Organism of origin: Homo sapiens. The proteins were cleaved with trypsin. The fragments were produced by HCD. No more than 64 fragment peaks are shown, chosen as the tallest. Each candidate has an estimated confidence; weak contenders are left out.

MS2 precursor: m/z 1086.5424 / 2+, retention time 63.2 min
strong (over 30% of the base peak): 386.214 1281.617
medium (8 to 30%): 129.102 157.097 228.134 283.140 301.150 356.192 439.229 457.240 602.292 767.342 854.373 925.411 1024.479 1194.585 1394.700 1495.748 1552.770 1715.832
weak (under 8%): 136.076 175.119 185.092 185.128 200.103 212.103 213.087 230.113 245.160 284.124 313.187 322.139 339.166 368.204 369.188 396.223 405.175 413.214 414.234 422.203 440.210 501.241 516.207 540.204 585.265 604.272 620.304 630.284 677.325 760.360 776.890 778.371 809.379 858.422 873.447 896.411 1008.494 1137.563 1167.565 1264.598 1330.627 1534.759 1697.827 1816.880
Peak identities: 175.119 -> y1 | 386.214 -> y3 | 501.241 -> y4 | 630.284 -> y5 | 767.342 -> y6 | 854.373 -> y7 | 925.411 -> y8 | 1024.479 -> y9 | 1137.563 -> y10 | 1194.585 -> y11 | 1281.617 -> y12 | 1394.700 -> y13 | 1495.748 -> y14 | 1552.770 -> y15 | 776.890 -> y15++ | 1715.832 -> y16 | 858.422 -> y16++ | 1816.880 -> y17 | 1008.494 -> y19++ | 157.097 -> b1 | 228.134 -> b2 | 356.192 -> b3 | 457.240 -> b4 | 620.304 -> b5 | 677.325 -> b6 | 778.371 -> b7 | 368.204 -> y3-H2O | 369.188 -> y3-NH3 | 1264.598 -> y12-NH3 | 1534.759 -> y15-H2O | 1697.827 -> y16-H2O | 339.166 -> b3-NH3 | 439.229 -> b4-H2O | 440.210 -> b4-NH3 | 602.292 -> b5-H2O | 760.360 -> b7-H2O | 873.447 -> b8-H2O | 129.102 -> a1 | 185.092 -> int DP-CO | 200.103 -> int AQ | 212.103 -> int PN | 213.087 -> int DP | 230.113 -> int QT | 283.140 -> int AQT-H2O | 301.150 -> int AQT | 322.139 -> int TYG | 136.076 -> immonium Y
Match: [+43.0058]-LAQTYGTLSGLVASHEDPNR (firm, 99%)
Modifications: carbamylation on the N-terminus; Source protein: EMILIN-3 (EMILIN3, Q9NT22); Location: 193-212; Order not shown by the fragments: P18-N19